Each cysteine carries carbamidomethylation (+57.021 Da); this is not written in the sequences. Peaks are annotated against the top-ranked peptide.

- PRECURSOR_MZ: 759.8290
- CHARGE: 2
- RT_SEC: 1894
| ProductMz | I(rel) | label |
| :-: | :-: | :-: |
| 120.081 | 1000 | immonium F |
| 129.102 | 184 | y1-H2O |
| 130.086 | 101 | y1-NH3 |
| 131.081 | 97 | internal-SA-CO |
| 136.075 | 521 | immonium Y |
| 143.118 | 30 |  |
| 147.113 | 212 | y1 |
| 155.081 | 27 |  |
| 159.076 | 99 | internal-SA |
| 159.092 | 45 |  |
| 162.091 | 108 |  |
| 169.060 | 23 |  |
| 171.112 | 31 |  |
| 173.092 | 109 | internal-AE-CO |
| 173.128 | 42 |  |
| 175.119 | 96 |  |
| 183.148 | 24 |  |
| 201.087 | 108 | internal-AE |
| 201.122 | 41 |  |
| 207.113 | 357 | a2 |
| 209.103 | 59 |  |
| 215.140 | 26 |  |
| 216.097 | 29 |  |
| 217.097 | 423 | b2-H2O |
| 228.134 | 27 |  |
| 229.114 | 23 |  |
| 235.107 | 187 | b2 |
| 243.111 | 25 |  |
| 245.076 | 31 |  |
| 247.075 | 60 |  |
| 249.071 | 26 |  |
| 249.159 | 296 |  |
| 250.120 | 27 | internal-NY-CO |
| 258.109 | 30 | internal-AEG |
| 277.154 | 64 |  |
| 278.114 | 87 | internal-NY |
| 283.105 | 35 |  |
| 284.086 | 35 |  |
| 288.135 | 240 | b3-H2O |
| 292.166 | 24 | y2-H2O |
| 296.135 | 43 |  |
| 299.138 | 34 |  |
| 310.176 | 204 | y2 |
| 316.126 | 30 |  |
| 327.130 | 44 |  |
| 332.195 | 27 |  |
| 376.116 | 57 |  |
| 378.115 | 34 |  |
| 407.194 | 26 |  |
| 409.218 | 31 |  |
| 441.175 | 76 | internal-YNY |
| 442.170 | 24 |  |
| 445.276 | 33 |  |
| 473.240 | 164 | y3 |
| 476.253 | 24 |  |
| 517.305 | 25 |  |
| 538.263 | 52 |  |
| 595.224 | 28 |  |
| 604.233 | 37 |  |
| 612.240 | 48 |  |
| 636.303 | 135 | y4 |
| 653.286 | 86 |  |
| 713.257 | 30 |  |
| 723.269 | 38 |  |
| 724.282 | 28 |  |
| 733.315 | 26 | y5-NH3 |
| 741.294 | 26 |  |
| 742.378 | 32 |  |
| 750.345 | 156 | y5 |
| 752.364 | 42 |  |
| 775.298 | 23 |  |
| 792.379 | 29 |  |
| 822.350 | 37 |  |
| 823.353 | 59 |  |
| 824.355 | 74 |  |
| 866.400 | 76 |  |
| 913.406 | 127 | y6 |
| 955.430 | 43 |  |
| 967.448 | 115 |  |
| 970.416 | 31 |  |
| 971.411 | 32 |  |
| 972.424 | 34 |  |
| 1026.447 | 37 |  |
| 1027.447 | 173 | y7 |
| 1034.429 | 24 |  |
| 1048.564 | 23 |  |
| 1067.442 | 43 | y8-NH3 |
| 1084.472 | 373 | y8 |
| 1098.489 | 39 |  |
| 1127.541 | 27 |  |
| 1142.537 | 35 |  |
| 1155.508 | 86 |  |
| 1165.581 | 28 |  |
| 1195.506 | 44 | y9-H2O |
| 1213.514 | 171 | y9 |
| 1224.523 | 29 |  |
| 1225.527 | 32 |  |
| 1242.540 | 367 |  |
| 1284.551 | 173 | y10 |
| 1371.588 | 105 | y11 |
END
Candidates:
1) FSAEGNYNYYYK | high, 99%
Modified residues: none | Formula: C72H91N15O22 | Calculated monoisotopic mass: 1517.6463 Da | Mass error: -1.9 ppm | Matched intensity: 63% | Bond coverage: 11 of 11 | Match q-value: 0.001 | Neutral mass: 1517.643 Da | Residues the ladder does not order: none

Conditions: The proteins underwent trypsin digestion. The mass spectrometer used was Q Exactive HF, with HCD as the fragmentation method.